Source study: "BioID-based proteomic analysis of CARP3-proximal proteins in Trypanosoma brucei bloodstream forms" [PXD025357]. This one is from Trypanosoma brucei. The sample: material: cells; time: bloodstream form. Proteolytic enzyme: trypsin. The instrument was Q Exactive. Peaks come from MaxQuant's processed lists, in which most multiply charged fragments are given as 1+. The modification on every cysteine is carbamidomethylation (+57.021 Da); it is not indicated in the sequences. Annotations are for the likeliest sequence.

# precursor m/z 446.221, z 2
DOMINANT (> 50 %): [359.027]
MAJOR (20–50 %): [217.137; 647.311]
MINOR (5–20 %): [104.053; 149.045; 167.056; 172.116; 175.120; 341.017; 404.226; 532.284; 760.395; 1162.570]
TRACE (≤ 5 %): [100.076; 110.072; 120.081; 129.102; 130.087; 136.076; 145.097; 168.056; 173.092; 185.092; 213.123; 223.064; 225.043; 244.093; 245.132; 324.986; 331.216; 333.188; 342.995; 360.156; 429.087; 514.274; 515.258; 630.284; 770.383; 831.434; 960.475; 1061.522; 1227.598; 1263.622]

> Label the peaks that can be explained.
* 104.053 = Imm-M
* 175.120 = y1
* 217.137 = a2
* 245.132 = b2
* 333.188 = y3
* 360.156 = b3
* 404.226 = y4
* 514.274 = y5-H2O
* 515.258 = y5-NH3
* 532.284 = y5
* 630.284 = y6-NH3
* 647.311 = y6
* 760.395 = y7

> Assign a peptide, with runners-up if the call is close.
MLDQASAR [99%]

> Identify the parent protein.
40S ribosomal protein S26 (Tb11.01.0355, Q384J9), residues 46 to 53.

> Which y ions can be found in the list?
y1, y3, y4, y5, y6 and y7.